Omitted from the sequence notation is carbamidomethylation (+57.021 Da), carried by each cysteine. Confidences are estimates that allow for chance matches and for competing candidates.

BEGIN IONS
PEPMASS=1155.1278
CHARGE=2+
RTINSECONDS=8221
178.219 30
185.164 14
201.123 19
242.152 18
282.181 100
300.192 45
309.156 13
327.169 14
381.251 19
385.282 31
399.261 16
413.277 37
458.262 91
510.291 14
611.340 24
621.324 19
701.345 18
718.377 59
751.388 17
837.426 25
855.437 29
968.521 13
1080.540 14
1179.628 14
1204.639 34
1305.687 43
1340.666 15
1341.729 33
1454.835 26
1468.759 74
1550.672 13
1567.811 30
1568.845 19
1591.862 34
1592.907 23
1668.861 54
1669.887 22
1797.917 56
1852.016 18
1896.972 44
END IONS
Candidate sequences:
1. ISVIVETVYTHVLHPYPTQI, confident
Modifications: none; Formula: C109H169N25O30; Monoisotopic mass: 2308.2467 Da; Mass error: -2.5 ppm; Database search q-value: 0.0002; Protein's organism: Homo sapiens; Precursor neutral mass: 2308.241 Da; Specificity: one end was not made by the enzyme
Identified fragments:
  201.123 b2
  242.152 y2-H2O
  282.181 b3-H2O
  300.192 b3
  385.282 a4
  399.261 internal SVIV
  413.277 b4
  458.262 y4
  621.324 y5
  701.345 y6-NH3
  718.377 y6
  837.426 y7-H2O
  855.437 y7
  968.521 y8
  1204.639 y10
  1305.687 y11
  1341.729 b12
  1454.835 b13
  1468.759 y12
  1567.811 y13
  1591.862 b14
  1668.861 y14
  1797.917 y15
  1852.016 b16
  1896.972 y16

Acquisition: In terms of species, the sample is from Homo sapiens. Conditions of this sample: material: retinal pigment epithelium, organelle-enriched fraction; clinical group: early AMD (Minnesota Grading System stage 2). Proteins were proteolysed with trypsin. Data were collected on Orbitrap Fusion Lumos.